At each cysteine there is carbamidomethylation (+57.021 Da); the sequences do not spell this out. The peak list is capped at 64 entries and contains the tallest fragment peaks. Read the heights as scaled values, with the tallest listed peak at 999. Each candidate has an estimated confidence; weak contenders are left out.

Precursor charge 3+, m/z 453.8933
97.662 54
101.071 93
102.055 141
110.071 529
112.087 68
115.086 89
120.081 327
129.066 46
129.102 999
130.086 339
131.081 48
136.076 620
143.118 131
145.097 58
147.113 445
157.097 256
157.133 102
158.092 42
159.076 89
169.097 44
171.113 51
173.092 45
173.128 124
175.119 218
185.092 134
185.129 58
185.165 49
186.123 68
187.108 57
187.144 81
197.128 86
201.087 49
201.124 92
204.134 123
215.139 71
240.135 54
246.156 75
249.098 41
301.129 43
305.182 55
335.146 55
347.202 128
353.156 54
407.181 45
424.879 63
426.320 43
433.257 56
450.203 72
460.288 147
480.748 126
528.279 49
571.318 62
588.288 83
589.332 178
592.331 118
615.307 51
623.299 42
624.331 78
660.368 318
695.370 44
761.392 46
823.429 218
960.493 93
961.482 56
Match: SPSQHYAELTAR (99%)
PTMs: none | Chemical formula: C58H90N18O20 | Calculated monoisotopic mass: 1358.6579 Da | Intensity explained: 44% | Bonds covered: 10 of 11 | Observed mass: 1358.658 Da | Residues whose order the peaks leave open: S3-Q4
Peak assignments:
97.662 54 none
101.071 93 immonium Q
102.055 141 immonium E
110.071 529 immonium H
112.087 68 immonium R-NH3
115.086 89 none
120.081 327 none
129.066 46 none
129.102 999 none
130.086 339 none
131.081 48 none
136.076 620 immonium Y
143.118 131 none
145.097 58 none
147.113 445 none
157.097 256 a2
157.133 102 none
158.092 42 y1-NH3
159.076 89 none
169.097 44 none
171.113 51 none
173.092 45 none
173.128 124 none
175.119 218 y1
185.092 134 b2
185.129 58 none
185.165 49 none
186.123 68 none
187.108 57 none
187.144 81 none
197.128 86 none
201.087 49 none
201.124 92 none
204.134 123 none
215.139 71 none
240.135 54 none
246.156 75 y2
249.098 41 none
301.129 43 none
305.182 55 none
335.146 55 SQH-H2O internal
347.202 128 y3
353.156 54 SQH internal
407.181 45 none
424.879 63 y11+++
426.320 43 none
433.257 56 none
450.203 72 none
460.288 147 y4
480.748 126 y8++
528.279 49 none
571.318 62 y5-H2O
588.288 83 y10++
589.332 178 y5
592.331 118 none
615.307 51 none
623.299 42 none
624.331 78 none
660.368 318 y6
695.370 44 none
761.392 46 none
823.429 218 y7
960.493 93 y8
961.482 56 none

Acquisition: Digestion of the proteins employed trypsin. Note that the data were acquired on Q Exactive Plus with HCD fragmentation.